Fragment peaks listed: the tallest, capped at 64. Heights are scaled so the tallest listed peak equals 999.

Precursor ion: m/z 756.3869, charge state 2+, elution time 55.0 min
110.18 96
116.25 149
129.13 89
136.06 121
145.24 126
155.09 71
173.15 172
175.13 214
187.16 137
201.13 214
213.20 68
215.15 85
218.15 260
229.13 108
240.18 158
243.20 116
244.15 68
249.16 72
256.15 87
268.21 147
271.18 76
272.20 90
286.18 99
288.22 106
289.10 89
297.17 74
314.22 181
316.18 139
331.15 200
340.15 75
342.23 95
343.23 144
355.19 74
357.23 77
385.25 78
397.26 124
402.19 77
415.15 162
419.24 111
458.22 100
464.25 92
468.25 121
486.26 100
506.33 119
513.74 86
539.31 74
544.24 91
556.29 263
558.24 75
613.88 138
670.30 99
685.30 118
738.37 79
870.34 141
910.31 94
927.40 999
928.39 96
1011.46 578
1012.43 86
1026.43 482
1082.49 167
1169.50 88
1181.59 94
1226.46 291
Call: ATLGE[Methyl]VGNAEHMLR
Confidence: 0.90
Modified residues: methylation on E5
Elemental formula: C63H106N20O21S
Calculated monoisotopic mass: 1510.7562 Da
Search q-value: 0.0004
Stretches of unproven order: A1-T2, N8-A9
Interpreted peaks:
| m/z | ion |
|---|---|
| 927.40 | y8 |
| 1026.43 | y9 |
| 1226.46 | y11 |
| 556.29 | y4 |
| 175.13 | y1 |
| 173.15 | b2 |
| 268.21 | b3-H2O |
| 343.23 | b4 |
| 870.34 | y7 |
| 613.88 | y11++ |
| 145.24 | a2 |
| 468.25 | b5-H2O |
| 685.30 | y5 |
| 419.24 | y3 |
| 288.22 | y2 |
| 458.22 | a5 |
| 486.26 | b5 |
| 670.30 | y12++ |
| 286.18 | b3 |
| 110.18 | imm. H |
| 928.39 | y8 13C |
| 910.31 | y8-NH3 |
| 464.25 | y8++ |
| 1169.50 | y10 |
| 513.74 | y9++ |
| 402.19 | y3-NH3 |
| 271.18 | y2-NH3 |
| 539.31 | y4-NH3 |
| 155.09 | b2-H2O |

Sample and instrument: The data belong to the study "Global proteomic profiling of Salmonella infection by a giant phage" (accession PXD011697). This one is from Salmonella phage SPN3US. Experimental condition: material: cells; medium: M9CA medium with glucose. Digestion: trypsin. Measurements were performed with Orbitrap Fusion Lumos as the instrument. Expect fragment mass errors of up to 0.5 m/z.